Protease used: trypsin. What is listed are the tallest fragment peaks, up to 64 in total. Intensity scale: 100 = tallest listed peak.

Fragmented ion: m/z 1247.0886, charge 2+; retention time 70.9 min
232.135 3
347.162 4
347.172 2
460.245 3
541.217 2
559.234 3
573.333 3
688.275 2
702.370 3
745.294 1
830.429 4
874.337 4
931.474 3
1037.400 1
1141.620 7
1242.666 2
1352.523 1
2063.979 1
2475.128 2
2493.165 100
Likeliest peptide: NSLDEEGEYDVTPITQEIIDGR
How sure: 0.99
Formula: C105H165N27O43 | Calculated monoisotopic mass: 2492.1555 Da | Bond coverage: 15 of 21 | Observed mass: 2492.163 Da | Order not shown by the fragments: N1-D4, D10-V11, P13-I14, G21-R22
Fragment annotation:
232.14  y2
347.17  y3
460.25  y4
573.33  y5
702.37  y6
830.43  y7
931.47  y8
1141.62  y10
1242.67  y11
2063.98  y18
559.23  b5
688.28  b6
745.29  b7
874.34  b8
1037.40  b9
1352.52  b12
541.22  b5-18